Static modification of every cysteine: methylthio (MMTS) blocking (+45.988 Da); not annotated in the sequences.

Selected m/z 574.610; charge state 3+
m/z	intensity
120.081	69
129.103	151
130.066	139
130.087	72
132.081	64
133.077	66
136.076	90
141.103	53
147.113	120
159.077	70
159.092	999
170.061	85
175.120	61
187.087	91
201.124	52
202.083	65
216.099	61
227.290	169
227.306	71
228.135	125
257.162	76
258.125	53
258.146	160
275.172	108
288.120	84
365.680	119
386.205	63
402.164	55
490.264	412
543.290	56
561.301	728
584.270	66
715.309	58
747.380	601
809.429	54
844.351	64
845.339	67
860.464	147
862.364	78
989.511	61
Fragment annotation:
ion	m/z
y1-H2O	129.103
y1-NH3	130.087
y1	147.113
int SA	159.077
Imm-W	159.092
int NS	202.083
int SQ	216.099
b2	228.135
y2-H2O	257.162
int WA	258.125
y2-NH3	258.146
y2	275.172
int SAE	288.120
y6-NH3²⁺	365.680
b4	386.205
int NSAE	402.164
y4	490.264
y5-H2O	543.290
y5	561.301
b6-H2O	584.270
b7-H2O	715.309
y6	747.380
b8-H2O	844.351
b8-NH3	845.339
y7	860.464
b8	862.364
y8	989.511
Match: INSAESMELWASQQK
Assignment confidence: very strong
Could also be: none in contention
Molecular formula: C73H116N20O26S
Monoisotopic mass: 1720.8090 Da
Precursor neutral mass: 1720.808 Da
Order not fixed by the main ion series: I1-N2, S3-A4, E5-M7, S12-Q13

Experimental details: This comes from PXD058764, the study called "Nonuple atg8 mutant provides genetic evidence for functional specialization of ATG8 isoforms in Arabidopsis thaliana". The sample was prepared from Arabidopsis thaliana. Recorded for this sample: strain: Col-0; material: seedlings, 7-day-old; extract: streptavidin pull-down of biotinylated proteins, on-bead trypsin digest. Cleavage enzyme: trypsin. Mass spectrometer: Orbitrap Exploris 480. Fragmentation method: HCD.